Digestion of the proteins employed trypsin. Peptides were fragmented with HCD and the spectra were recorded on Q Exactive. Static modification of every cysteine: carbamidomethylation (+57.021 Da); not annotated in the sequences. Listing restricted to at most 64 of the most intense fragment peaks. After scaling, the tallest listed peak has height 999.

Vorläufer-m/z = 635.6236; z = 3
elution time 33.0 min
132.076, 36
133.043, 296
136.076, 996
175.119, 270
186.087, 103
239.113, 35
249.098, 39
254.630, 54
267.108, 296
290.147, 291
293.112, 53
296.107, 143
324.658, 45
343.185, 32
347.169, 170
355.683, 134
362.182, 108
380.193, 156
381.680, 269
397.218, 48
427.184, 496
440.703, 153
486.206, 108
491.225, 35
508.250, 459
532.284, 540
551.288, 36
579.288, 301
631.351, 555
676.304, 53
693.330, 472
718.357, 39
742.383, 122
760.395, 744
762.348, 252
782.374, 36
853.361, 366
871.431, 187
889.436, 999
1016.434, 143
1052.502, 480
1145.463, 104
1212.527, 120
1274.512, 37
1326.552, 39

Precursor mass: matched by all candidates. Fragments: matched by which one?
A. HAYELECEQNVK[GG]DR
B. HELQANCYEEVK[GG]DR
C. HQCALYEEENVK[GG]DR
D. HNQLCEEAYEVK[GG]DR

Select B (HELQANCYEEVK[GG]DR).

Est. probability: 99%
Marked peaks:
133.043,immonium C(cam)
136.076,immonium Y
175.119,y1
186.087,int AN
239.113,a2
249.098,b2-18
254.630,b4^2
267.108,b2
290.147,y2
293.112,int YE
347.169,b6^2
362.182,b3-18
380.193,b3
427.184,b7^2
491.225,b4-17
508.250,b4
532.284,y3
579.288,b5
631.351,y4
676.304,b6-17
693.330,b6
742.383,y5-18
760.395,y5
853.361,b7
871.431,y6-18
889.436,y6
1016.434,b8
1052.502,y7
1145.463,b9
1212.527,y8
1274.512,b10